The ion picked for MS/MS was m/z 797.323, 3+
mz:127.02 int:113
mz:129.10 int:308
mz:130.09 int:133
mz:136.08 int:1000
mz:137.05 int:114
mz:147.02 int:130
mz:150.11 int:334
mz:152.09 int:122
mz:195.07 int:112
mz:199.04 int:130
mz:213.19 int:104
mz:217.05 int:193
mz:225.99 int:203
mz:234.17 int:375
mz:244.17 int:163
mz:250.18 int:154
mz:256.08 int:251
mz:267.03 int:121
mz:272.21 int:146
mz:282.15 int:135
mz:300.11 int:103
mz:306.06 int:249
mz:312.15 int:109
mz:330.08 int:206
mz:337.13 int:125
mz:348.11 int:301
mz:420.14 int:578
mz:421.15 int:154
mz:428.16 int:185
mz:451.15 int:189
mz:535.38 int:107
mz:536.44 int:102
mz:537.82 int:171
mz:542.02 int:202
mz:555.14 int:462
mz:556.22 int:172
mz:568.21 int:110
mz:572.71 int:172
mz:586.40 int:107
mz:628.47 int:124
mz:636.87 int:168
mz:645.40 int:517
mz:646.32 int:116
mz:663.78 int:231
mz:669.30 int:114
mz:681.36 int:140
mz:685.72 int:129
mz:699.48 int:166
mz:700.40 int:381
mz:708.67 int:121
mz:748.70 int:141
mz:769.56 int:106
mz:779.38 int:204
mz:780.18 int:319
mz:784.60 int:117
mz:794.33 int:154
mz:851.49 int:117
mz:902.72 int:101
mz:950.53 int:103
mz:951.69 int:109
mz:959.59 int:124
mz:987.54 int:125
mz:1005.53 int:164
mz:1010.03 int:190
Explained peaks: y1 +K 147.02; y2 +S 234.17; y4 +SV 420.14; y5 +D 535.38; y1-H2O 129.10; y6-H2O 645.40; y10-H3PO4 1005.53; y16-H3PO4 2+ 851.49; y18-H3PO4 2+ 959.59; y19-H3PO4 2+ 1010.03; b2-H2O 127.02; b3-H2O 256.08; y4 isotope 421.15; y6-H2O isotope 646.32
Assignment: GSETDTDSEVHESAS[Phospho]DKDSVSK
Match confidence: 0.55
Lower-ranked matches: GSETDTDSEVHES[Phospho]ASDKDSVSK (0.30); GSETDTDS[Phospho]EVHESASDKDSVSK (0.10)
Positional isomers that this scan does not fully resolve.
Protein match: Protein PRRC2C (Prrc2c, Q3TLH4)
Protein's organism: Mus musculus
Neutral mass: 2388.947 Da

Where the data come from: In terms of species, the sample is from Mus musculus. Instrument for these spectra: Orbitrap Fusion Lumos. The fragment scans are low resolution (about ±0.5 m/z).